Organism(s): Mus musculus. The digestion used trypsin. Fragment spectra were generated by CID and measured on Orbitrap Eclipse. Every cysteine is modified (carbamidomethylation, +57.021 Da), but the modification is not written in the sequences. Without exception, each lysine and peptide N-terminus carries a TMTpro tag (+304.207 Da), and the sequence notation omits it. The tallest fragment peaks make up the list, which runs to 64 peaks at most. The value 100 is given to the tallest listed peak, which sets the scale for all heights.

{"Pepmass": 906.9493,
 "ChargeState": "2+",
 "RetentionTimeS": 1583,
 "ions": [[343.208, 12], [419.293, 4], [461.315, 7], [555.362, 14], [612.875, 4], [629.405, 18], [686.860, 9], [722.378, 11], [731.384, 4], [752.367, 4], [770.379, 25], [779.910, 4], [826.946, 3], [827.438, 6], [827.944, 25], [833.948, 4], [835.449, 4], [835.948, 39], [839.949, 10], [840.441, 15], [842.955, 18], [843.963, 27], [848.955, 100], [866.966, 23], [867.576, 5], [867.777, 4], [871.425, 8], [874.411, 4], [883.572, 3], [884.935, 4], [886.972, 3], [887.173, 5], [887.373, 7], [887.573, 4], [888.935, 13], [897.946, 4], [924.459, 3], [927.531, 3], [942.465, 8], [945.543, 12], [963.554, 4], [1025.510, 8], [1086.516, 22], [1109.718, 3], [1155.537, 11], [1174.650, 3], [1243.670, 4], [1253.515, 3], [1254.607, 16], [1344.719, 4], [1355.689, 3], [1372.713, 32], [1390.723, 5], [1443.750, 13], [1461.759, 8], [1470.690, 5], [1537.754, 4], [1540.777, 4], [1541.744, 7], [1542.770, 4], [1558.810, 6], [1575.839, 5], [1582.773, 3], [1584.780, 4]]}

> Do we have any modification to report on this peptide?
Yes, it bears phosphorylation on S3.

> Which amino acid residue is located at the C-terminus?
Arginine [R].

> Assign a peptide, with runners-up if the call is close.
RVS[Phospho]GSATPNSEAPR, 95%

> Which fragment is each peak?
y3 343.208 | y7 770.379 | y11 1086.516 | y12 1253.515 | b1 461.315 | b6 942.465 | b9 1254.607 | b11 1470.690 | y7-H2O 752.367 | y12-H3PO4 1155.537 | b3-H3PO4 629.405 | b6-H2O 924.459 | b7-H3PO4 945.543 | b7-H2O 1025.510 | b10-H3PO4 1243.670 | b11-H3PO4 1372.713 | b11-H3PO4++ 686.860 | b12-H3PO4 1443.750 | b12-H3PO4++ 722.378 | precursor-H2O++ 897.946